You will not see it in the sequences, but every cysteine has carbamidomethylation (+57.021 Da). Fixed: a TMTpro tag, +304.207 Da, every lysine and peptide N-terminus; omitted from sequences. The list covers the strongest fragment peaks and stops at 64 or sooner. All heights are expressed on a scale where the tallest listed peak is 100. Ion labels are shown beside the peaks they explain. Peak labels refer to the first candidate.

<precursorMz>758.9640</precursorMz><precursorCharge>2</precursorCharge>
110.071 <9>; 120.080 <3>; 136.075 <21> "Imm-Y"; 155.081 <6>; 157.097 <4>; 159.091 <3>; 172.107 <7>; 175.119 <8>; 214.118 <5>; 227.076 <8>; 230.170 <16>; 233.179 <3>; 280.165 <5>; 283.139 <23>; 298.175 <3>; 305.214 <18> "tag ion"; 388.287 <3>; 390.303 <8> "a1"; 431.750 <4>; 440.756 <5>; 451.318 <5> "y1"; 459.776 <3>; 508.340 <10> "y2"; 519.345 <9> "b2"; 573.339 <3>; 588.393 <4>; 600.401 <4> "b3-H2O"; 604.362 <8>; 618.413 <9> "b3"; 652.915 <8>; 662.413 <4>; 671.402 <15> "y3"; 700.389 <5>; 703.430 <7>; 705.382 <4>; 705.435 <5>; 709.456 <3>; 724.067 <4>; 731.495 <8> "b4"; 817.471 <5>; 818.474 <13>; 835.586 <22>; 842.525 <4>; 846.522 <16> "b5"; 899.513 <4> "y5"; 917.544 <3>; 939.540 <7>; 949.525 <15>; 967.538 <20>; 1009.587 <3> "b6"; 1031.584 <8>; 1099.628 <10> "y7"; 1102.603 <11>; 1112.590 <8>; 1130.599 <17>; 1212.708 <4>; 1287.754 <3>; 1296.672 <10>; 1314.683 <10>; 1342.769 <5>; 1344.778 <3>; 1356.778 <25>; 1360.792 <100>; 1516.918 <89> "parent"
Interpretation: LTVLDYGK - 99%
Mods: only the fixed ones
Error: -1.5 ppm
Backbone bonds with an ion: 7 of 7
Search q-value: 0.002
Measured neutral mass: 1515.913 Da

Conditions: The proteins had been digested by trypsin. Tandem mass spectra were obtained on Orbitrap Exploris 480. Processing: isotope clusters collapsed and converted to charge 1; other peaks left as measured.